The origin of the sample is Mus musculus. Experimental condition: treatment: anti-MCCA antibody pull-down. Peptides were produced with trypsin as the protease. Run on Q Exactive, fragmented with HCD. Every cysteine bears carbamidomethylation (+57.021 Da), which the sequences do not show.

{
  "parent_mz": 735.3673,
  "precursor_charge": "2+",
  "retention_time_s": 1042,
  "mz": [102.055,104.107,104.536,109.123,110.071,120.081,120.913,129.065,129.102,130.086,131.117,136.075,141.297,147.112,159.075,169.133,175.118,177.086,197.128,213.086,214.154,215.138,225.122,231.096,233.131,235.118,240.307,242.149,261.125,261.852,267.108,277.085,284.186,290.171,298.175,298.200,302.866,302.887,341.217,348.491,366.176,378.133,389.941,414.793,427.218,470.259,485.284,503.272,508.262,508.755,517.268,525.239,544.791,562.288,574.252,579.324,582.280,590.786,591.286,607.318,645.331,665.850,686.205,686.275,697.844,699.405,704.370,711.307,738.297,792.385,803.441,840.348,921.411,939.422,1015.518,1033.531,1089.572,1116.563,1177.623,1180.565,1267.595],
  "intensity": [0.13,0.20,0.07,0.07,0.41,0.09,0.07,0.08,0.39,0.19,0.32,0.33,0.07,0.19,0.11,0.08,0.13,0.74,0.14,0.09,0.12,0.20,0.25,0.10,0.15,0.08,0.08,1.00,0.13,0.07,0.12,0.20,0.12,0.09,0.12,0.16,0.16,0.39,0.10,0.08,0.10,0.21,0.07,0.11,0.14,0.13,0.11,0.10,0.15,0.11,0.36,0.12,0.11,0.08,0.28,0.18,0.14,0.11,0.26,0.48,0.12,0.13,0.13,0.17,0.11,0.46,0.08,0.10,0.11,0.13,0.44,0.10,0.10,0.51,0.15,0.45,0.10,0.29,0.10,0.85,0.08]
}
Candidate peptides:
#1 LQVEHPVTEM[Oxidation]ITG 99%
Formula: C63H104N16O22S
Calculated monoisotopic mass: 1468.7232 Da
Precursor error: -2.1 ppm
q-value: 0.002
Taxon: Mus musculus
Residues whose order the peaks leave open: L1-Q2, T8-E9
Explained peaks:
m/z 102.055: immonium E
m/z 110.071: immonium H
m/z 159.075: y2-18
m/z 169.133: int(PV-28)
m/z 177.086: y2
m/z 197.128: int(PV)
m/z 213.086: int(TE-18)
m/z 214.154: a2
m/z 215.138: int(IT)
m/z 225.122: b2-17
m/z 231.096: int(TE)
m/z 233.131: int(M[Oxidation]I-28)
m/z 235.118: int(HP)
m/z 242.149: b2
m/z 261.125: int(M[Oxidation]I)
m/z 267.108: int(EH)
m/z 277.085: int(EM[Oxidation])
m/z 290.171: y3
m/z 298.175: int(PVT)
m/z 341.217: b3
m/z 366.176: int(VEH)
m/z 378.133: int(TEM[Oxidation])
m/z 427.218: int(PVTE)
m/z 470.259: b4
m/z 508.262: b9-18^2
m/z 508.755: b9-17^2
m/z 517.268: b9^2
m/z 574.252: int(PVTEM[Oxidation])
m/z 579.324: a5
m/z 590.786: b10^2
m/z 607.318: b5
m/z 697.844: b12^2
m/z 704.370: b6
m/z 803.441: b7
m/z 1015.518: b9-18
m/z 1033.531: b9
m/z 1116.563: b10-64
m/z 1180.565: b10